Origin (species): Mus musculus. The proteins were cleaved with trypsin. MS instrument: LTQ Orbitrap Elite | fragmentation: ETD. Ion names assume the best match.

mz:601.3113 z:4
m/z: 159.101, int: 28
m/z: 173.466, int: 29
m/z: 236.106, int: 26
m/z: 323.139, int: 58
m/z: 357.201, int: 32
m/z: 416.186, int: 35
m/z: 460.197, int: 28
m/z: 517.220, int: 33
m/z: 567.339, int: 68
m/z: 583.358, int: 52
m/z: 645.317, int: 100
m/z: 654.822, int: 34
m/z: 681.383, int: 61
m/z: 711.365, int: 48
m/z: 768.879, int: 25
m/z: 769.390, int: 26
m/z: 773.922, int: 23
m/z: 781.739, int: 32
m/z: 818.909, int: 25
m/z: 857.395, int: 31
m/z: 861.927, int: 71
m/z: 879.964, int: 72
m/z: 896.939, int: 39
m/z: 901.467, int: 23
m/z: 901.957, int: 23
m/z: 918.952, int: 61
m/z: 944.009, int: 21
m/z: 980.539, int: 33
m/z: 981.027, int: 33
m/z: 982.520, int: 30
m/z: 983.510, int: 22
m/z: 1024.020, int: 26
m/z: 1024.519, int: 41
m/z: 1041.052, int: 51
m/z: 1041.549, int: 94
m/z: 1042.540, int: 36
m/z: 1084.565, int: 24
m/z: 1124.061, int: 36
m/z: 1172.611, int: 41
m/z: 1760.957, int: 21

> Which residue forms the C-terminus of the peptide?
R (arginine).

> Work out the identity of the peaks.
  583.36 y5
  159.10 z1 +R
  357.20 z3 +TP
  567.34 z5 +IP
  681.38 z6 +N
  773.92 z15++
  879.96 z17++ +DP
  944.01 z18++ +K
  1041.05 z20++ +HG
  1084.57 z21++ +S
  236.11 c2 +MS
  323.14 c3 +S
  460.20 c4 +H
  517.22 c5 +G
  645.32 c6 +K
  857.40 c8 +DP
  654.82 c13++
  711.37 c14++ +I
  768.88 c15++ +D
  861.93 c17++ +VS
  918.95 c18++ +N
  1024.02 c20++ +IP
  1024.52 c20++ iso1
  1041.55 z20++ iso1

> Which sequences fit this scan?
MSSHGKDPSPGPLIDVSNIPTPR (secure, 99%)

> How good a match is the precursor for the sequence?
The calculated value is m/z 601.3088, and the resulting error is +4.2 ppm.

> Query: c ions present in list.
c2, c3, c4, c5, c6, c8, c13, c14, c15, c17, c18 and c20.